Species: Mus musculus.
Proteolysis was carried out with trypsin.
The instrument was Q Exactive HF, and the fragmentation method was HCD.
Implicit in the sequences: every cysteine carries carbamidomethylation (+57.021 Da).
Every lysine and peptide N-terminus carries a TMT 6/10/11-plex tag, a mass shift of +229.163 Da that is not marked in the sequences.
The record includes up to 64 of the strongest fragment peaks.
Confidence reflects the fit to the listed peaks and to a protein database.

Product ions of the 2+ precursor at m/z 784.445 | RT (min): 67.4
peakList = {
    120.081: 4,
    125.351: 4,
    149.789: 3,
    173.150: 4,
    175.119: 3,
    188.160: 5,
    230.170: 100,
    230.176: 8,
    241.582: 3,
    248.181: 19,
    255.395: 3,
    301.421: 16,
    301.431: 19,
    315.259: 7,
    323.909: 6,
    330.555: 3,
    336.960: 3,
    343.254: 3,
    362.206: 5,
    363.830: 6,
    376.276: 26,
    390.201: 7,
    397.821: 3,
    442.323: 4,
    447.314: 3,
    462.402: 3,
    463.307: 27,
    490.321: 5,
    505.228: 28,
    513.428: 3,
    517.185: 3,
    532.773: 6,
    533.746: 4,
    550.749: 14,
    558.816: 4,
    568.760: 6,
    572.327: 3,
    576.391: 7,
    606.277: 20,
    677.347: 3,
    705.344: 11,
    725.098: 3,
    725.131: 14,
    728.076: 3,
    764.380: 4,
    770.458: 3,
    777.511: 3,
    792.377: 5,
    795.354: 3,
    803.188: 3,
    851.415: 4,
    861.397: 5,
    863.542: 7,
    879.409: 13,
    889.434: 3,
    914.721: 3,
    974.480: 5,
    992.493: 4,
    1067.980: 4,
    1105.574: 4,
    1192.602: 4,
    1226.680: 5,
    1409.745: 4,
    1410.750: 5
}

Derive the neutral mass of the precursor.
The calculation (m/z − 1.00728) × 2 returns 1566.875 Da.

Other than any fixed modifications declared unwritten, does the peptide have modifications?
Modifications to report: none.

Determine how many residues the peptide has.
It contains 10 residues.

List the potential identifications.
CDTVSSLISK
ID confidence: 0.99

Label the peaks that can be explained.
230.170 whole tag, 505.228 b2, 463.307 y2, 376.276 y1, 606.277 b3, 879.409 b6, 705.344 b4, 390.201 b1, 863.542 y6, 576.391 y3, 974.480 b7-H2O, 792.377 b5, 861.397 b6-H2O, 362.206 a1, 764.380 a5, 1105.574 b8, 992.493 b7, 1192.602 b9, 851.415 a6, 677.347 a4

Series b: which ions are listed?
b1, b2, b3, b4, b5, b6, b7, b8 and b9.

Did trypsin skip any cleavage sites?
Zero.

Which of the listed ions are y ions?
y1, y2, y3 and y6.

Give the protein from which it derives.
Integrin beta-8 (Itgb8, Q0VBD0), residues 83 to 92.